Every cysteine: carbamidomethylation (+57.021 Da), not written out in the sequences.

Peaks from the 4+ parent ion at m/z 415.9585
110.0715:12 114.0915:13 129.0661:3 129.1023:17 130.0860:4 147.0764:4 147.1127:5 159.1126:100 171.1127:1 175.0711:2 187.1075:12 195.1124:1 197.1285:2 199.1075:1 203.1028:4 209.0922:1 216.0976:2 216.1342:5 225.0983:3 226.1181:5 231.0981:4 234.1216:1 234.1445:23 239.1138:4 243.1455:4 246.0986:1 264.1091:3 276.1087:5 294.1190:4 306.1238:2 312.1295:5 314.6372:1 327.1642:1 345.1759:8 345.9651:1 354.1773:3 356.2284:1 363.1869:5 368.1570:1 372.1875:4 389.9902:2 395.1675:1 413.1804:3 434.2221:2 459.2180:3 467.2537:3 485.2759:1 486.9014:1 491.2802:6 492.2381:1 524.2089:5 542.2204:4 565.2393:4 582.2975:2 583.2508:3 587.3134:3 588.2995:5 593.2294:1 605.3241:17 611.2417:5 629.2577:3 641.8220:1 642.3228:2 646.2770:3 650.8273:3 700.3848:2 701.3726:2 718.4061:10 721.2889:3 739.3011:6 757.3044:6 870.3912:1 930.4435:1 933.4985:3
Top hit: SVSSHTESQINKESK
Probability correct: 99%
Calculated mass: 1659.8064 Da; Explained intensity: 75%; Cleavages seen: 10 of 14; Protein: Aurora kinase A- and ninein-interacting protein (AUNIP, Q9H7T9); Organism: Homo sapiens; Precursor neutral mass: 1659.805 Da
Matched peaks:
* 110.0715 = immonium H
* 129.1023 = y1-H2O
* 130.0860 = y1-NH3
* 147.0764 = internal-SS-CO
* 147.1127 = y1
* 159.1126 = a2
* 175.0711 = internal-SS
* 187.1075 = b2
* 203.1028 = internal-TE-CO
* 216.0976 = internal-SQ
* 216.1342 = y2-H2O
* 225.0983 = internal-SH
* 231.0981 = internal-TE
* 234.1445 = y2
* 239.1138 = internal-HT
* 243.1455 = internal-NK
* 294.1190 = internal-SSH-H2O
* 312.1295 = internal-SSH
* 345.1759 = y3-H2O
* 354.1773 = internal-NKE-H2O
* 356.2284 = internal-INK
* 363.1869 = y3
* 368.1570 = internal-HTE
* 372.1875 = internal-NKE
* 413.1804 = internal-SSHT
* 434.2221 = y11^3+
* 459.2180 = internal-NKES
* 467.2537 = y8^2+
* 491.2802 = y4
* 492.2381 = y13^3+
* 582.2975 = y10^2+
* 587.3134 = y5-H2O
* 588.2995 = y5-NH3
* 605.3241 = y5
* 641.8220 = y11-H2O^2+
* 650.8273 = y11^2+
* 718.4061 = y6
* 933.4985 = y8

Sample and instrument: Species of origin: Homo sapiens. enzyme=trypsin. MS/MS fragmentation: HCD.